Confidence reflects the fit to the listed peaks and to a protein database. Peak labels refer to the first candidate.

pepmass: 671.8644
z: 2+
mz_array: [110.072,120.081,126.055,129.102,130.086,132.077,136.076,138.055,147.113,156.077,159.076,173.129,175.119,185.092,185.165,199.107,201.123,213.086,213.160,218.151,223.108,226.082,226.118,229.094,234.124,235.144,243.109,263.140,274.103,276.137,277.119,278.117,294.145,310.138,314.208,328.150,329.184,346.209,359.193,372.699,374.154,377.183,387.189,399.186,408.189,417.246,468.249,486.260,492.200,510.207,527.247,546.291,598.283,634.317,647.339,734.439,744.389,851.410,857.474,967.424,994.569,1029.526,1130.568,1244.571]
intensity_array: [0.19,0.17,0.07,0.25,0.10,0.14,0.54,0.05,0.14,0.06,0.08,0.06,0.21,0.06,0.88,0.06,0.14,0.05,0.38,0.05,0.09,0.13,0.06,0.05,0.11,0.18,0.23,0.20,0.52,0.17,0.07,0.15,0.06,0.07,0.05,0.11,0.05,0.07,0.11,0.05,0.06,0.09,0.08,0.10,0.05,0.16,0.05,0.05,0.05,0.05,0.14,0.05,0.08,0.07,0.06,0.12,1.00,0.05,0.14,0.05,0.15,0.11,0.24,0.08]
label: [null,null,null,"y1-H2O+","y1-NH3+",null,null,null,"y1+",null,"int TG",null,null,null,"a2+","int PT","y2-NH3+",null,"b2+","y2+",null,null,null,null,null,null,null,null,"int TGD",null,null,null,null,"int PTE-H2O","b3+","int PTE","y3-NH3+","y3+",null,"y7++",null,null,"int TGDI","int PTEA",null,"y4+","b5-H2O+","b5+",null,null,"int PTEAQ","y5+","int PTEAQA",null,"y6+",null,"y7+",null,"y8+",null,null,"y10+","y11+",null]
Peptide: LVTGDIPTEAQAK (firm, 99%)
Mods: none | Chemical formula: C58H99N15O21 | Calculated mass: 1341.7140 Da | Explained intensity: 57% | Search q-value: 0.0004 | Protein: Citrate synthase (LOC118262833, A0A2H1VNY9) | Residues: 125-137 | Neutral mass: 1341.714 Da | Peptide ends: one end was not made by the enzyme | Order not shown by the fragments: L1-V2, G4-D5

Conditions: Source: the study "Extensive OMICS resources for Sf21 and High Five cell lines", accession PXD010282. Species in the dataset: Spodoptera frugiperda and Trichoplusia ni. The proteins underwent trypsin digestion. Multiply charged fragments may be listed at their singly charged m/z, since the data were charge-deconvoluted.